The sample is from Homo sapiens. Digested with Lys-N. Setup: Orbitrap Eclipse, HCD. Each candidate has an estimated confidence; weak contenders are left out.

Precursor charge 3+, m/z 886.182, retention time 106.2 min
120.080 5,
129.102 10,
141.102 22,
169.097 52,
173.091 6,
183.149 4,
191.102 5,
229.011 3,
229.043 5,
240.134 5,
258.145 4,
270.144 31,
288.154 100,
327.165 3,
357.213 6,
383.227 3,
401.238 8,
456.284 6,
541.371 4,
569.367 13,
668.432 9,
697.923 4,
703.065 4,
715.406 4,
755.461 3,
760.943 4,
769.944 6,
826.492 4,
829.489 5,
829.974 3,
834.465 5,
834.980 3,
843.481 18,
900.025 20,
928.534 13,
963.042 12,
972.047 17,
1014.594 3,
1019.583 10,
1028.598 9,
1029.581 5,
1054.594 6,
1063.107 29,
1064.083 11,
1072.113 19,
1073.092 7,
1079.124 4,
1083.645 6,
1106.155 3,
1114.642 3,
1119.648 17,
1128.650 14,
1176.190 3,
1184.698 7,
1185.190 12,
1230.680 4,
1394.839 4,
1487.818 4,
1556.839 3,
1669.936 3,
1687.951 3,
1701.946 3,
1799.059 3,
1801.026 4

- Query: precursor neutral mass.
  First m/z − 1.00728, then × 3: 2655.524 Da.

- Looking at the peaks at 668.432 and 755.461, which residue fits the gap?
  The residue matching the gap of 87.029 is serine (S), residue mass 87.032.

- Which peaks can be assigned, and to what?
  y2 +AT at 191.102; y3 +P at 288.154; y4 +L at 401.238; b2 +KE at 258.145; b3 +V at 357.213; b4 +V at 456.284; b5 +I at 569.367; b6 +V at 668.432; b7 +S at 755.461; b8 +A at 826.492; b10 +TR at 1083.645; b11 +T at 1184.698; b13 +PI at 1394.839; b13(2+) at 697.923; b15(2+) +GS at 769.944; b16(2+) +F at 843.481; b17 +L at 1799.059; b17(2+) at 900.025; b18(2+) +G at 928.534; b19(2+) +S at 972.047; b20(2+) +L at 1028.598; b21(2+) +S at 1072.113; b22(2+) +L at 1128.650; b23(2+) +L at 1185.190; y2-H2O at 173.091; y3-H2O at 270.144; y4-H2O at 383.227; b2-H2O at 240.134; b15-H2O(2+) at 760.943; b16-H2O(2+) at 834.465; b16-NH3(2+) at 834.980; b19-H2O(2+) at 963.042; b20-H2O(2+) at 1019.583; b21-H2O(2+) at 1063.107; b22-H2O(2+) at 1119.648; b23-H2O(2+) at 1176.190; a5 at 541.371; int(PA-CO) at 141.102; int(PA) at 169.097; imm. F at 120.080

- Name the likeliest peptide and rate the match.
  1. KEVVIVSATRTPIGSFLGSLSLLPAT 99%

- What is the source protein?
  Acetyl-CoA acetyltransferase, mitochondrial (ACAT1, P24752), residues 40 to 65.

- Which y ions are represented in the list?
  y2, y3 and y4.

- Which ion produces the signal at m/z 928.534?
  Assignment for m/z 928.534: b18(2+), i.e. the first 18 residues (KEVVIVSATRTPIGSFLG), charge 2+.

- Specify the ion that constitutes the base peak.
  The ion observed at m/z 288.154 is y3. It represents the last 3 residues (PAT), charge 1+.